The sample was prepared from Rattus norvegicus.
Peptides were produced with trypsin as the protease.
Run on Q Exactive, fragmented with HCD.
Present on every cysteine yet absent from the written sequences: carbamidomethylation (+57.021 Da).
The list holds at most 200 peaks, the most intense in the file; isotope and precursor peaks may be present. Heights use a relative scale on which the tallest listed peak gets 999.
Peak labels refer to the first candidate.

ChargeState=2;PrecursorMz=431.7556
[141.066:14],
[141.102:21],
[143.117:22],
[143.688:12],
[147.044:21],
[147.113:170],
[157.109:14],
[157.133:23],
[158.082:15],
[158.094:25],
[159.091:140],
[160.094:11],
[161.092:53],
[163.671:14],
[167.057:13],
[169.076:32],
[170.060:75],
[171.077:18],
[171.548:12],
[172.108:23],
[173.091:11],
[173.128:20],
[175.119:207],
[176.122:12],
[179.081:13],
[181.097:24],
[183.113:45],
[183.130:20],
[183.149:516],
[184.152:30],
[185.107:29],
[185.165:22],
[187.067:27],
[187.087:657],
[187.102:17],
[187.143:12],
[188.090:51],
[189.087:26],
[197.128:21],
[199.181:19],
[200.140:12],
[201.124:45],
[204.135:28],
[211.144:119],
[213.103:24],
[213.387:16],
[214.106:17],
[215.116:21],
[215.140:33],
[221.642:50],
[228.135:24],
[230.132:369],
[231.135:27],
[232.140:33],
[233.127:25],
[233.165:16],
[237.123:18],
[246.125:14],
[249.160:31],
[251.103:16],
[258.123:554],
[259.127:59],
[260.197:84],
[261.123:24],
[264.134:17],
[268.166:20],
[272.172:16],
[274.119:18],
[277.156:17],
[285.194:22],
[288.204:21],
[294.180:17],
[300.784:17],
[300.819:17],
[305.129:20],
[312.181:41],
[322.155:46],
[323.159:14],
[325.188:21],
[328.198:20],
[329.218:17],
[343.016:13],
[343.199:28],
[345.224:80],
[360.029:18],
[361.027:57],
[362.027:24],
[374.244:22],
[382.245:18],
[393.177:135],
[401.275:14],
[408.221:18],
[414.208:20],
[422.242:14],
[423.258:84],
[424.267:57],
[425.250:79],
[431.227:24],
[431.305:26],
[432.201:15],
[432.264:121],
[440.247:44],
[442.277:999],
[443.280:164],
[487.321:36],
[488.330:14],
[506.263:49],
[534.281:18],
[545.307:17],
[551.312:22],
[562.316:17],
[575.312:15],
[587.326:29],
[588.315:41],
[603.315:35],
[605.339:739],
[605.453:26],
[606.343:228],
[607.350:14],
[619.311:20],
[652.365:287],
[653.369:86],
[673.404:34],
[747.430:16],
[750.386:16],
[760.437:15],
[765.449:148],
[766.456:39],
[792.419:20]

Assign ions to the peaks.
147.113 is y1 +K, 260.197 is y2 +L, 423.258 is y3 +Y, 551.312 is y4 +Q, 652.365 is y5 +T, 765.449 is y6 +I, 211.144 is b2 +PI, 440.247 is b4 +TQ, 603.315 is b5 +Y, 747.430 is y6-H2O, 294.180 is b3-H2O, 422.242 is b4-H2O, 183.149 is a2, 325.188 is internal ITQ-H2O, 343.199 is internal ITQ, 393.177 is internal TQY, 506.263 is internal ITQY, 184.152 is a2 isotope, 653.369 is y5 isotope, 766.456 is y6 isotope

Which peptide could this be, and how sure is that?
PITQYLK
Chance of being right: 99%
Alternatives: nothing close

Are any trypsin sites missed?
Zero.